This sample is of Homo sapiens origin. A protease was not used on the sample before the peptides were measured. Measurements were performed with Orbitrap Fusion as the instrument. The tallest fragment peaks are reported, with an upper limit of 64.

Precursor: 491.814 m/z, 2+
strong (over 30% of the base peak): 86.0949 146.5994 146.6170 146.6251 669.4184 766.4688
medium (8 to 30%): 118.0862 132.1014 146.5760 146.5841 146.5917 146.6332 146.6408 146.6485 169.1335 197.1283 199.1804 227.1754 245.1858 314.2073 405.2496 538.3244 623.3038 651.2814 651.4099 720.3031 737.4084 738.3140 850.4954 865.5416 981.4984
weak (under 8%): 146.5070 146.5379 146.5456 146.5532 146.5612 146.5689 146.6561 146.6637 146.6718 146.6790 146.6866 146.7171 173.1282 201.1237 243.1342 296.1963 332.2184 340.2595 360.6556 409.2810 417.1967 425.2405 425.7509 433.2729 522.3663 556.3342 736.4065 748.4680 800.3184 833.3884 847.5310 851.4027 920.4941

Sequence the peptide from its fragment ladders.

Taking the precursor at m/z 491.814 with its charge of 2+, we get a neutral mass of 981.613 Da.

b series, reading in from the N-terminus, initial value a proton (1.007):
b2 227.1754: +226.1681 = maybe L/I + L/I
b3 340.2595: +113.0841 = L/I
b5 556.3342: +216.0747 = a mass that would fit C + L/I, or D + T, or E + S
b6 669.4184: +113.0842 = L/I
b7 766.4688: +97.0504 = P
b8 865.5416: +99.0728 = V
Gap between the last b ion and the whole peptide (MH+, less water): 99.07 = V

These singly charged ions give only part of the sequence: {226.1681}L{216.0747}LPVV. Any L could be I.

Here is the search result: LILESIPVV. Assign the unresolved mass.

- LI: calculated 226.168, observed 226.1681
- ES: calculated 216.075, observed 216.0747
Peptide mass: 981.611 Da (calculated).

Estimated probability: 99%
Interpreted peaks: 118.0862 y1; 314.2073 y3; 227.1754 b2; 340.2595 b3; 556.3342 b5; 669.4184 b6; 766.4688 b7; 865.5416 b8; 296.1963 y3-H2O; 409.2810 y4-H2O; 538.3244 b5-H2O; 651.4099 b6-H2O; 847.5310 b8-H2O; 199.1804 a2; 86.0949 immonium L/I